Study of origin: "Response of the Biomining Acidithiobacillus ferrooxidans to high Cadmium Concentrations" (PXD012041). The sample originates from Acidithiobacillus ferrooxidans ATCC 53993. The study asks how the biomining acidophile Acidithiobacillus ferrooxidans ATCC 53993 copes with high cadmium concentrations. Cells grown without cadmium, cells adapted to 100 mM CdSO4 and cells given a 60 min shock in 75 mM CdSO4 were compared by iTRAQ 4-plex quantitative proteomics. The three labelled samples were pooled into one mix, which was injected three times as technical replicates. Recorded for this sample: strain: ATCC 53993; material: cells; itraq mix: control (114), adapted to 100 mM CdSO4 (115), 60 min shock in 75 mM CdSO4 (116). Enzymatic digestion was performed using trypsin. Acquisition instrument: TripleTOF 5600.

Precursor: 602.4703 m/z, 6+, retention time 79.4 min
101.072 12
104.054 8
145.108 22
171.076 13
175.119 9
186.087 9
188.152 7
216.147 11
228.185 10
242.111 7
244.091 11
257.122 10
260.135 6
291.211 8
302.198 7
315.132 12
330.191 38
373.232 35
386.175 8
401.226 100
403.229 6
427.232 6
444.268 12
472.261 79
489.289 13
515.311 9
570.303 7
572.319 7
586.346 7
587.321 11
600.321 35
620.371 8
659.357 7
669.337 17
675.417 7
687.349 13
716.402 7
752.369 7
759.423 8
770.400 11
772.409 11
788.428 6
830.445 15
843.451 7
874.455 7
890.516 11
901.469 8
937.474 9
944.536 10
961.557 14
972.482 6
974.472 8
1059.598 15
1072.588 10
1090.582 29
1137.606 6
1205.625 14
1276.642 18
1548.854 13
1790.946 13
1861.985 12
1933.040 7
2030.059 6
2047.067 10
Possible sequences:
1) [iTRAQ4plex]-ANAAQSTADQAMSTANAANQK[iTRAQ4plex]ADEANTK[iTRAQ4plex]VER, 99%
Elemental formula: C137[13C]9H245N46[15N]3O55S
Calculated mass: 3608.7814 Da
Mass error: -0.9 ppm
Intensity explained: 75%
Protein: Lipoprotein (DN052_10385, A0A2W1KNB7)
Taxon: Acidithiobacillus ferrooxidans
Residues whose order the peaks leave open: T7-D9, Q10-A15, N19-Q20, N26-T27, V29-E30
Fragment ions:
* 101.072 = Q immonium
* 104.054 = M immonium
* 145.108 = tag ion
* 175.119 = y1
* 186.087 = internal NA
* 188.152 = a1
* 216.147 = b1
* 244.091 = internal DQ
* 257.122 = internal NAA
* 302.198 = a2
* 330.191 = b2
* 373.232 = a3
* 401.226 = b3
* 403.229 = y3
* 444.268 = a4
* 472.261 = b4
* 586.346 = internal ANQK[iTRAQ4plex]
* 600.321 = b5
* 659.357 = a6
* 669.337 = b6-H2O
* 675.417 = y4
* 687.349 = b6
* 770.400 = b7-H2O
* 830.445 = y12-NH3^2+
* 890.516 = y6
* 944.536 = y7-NH3
* 961.557 = y7
* 974.472 = b9
* 1072.588 = y8-H2O
* 1090.582 = y8
* 1205.625 = y9
* 1276.642 = y10
* 1548.854 = y11
* 1790.946 = y13
* 1861.985 = y14
* 1933.040 = y15
* 2030.059 = y16-NH3
* 2047.067 = y16